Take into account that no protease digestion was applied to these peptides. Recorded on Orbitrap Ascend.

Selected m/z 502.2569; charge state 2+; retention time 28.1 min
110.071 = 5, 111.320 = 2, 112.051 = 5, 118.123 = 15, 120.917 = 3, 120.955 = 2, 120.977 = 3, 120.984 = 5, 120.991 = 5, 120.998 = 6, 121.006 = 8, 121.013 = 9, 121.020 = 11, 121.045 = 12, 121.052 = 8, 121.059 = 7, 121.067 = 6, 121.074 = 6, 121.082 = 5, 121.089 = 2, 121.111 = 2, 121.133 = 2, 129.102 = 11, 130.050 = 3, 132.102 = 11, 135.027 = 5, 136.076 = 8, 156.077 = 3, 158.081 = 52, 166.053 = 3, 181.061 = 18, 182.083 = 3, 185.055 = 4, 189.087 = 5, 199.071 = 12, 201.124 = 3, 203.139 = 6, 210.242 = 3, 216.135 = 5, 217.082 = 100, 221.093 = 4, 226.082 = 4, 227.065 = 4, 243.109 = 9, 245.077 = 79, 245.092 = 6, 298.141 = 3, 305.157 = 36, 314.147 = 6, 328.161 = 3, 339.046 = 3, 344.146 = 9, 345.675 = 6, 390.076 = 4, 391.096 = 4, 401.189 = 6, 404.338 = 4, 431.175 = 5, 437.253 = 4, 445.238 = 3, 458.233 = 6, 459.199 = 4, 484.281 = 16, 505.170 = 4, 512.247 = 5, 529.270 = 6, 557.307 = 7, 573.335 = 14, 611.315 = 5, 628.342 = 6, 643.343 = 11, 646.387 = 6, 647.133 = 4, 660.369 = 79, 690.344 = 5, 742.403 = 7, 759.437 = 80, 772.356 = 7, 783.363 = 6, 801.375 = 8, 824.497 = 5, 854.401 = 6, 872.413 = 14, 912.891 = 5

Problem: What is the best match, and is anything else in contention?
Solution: DEVSKNQAL (almost certain, 99%)

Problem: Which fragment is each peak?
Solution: 132.102 (y1+); 203.139 (y2+); 216.135 (int SK); 217.082 (a2+); 227.065 (b2-H2O+); 243.109 (int NQ); 245.077 (b2+); 314.147 (int NQA); 344.146 (b3+); 401.189 (b7++); 431.175 (b4+); 445.238 (y4+); 458.233 (int SKNQ); 573.335 (y5+); 643.343 (y6-NH3+); 660.369 (y6+); 742.403 (y7-NH3+); 759.437 (y7+); 783.363 (b7-H2O+); 801.375 (b7+); 854.401 (b8-H2O+); 872.413 (b8+)